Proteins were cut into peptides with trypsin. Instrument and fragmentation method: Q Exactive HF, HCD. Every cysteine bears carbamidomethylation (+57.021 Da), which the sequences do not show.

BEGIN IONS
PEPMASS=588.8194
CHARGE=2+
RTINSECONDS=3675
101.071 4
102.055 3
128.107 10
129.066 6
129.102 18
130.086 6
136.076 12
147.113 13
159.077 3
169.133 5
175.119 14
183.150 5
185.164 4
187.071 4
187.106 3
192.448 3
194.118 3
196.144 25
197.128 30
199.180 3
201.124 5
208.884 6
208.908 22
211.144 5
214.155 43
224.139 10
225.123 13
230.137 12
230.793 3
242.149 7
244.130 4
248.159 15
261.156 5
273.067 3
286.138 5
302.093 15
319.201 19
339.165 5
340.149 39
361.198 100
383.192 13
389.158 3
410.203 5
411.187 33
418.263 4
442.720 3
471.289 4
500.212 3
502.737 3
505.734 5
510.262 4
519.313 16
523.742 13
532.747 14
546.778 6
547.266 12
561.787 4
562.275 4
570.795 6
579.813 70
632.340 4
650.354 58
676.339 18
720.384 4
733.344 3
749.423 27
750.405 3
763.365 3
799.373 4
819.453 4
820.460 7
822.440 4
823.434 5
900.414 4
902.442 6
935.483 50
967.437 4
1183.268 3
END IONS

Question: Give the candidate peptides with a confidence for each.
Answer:
#1 QIDAVMTVATK	high

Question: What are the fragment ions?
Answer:
- 147.113: y1
- 248.159: y2
- 319.201: y3
- 418.263: y4
- 519.313: y5
- 650.354: y6
- 749.423: y7
- 820.460: y8
- 935.483: y9
- 242.149: b2
- 129.102: y1-H2O
- 130.086: y1-NH3
- 632.340: y6-H2O
- 224.139: b2-H2O
- 225.123: b2-NH3
- 339.165: b3-H2O
- 340.149: b3-NH3
- 410.203: b4-H2O
- 411.187: b4-NH3
- 510.262: b5-NH3
- 101.071: a1
- 214.155: a2
- 579.813: prec-H2O++
- 159.077: internal-DA-CO
- 187.071: internal-DA
- 201.124: internal-TV
- 286.138: internal-DAV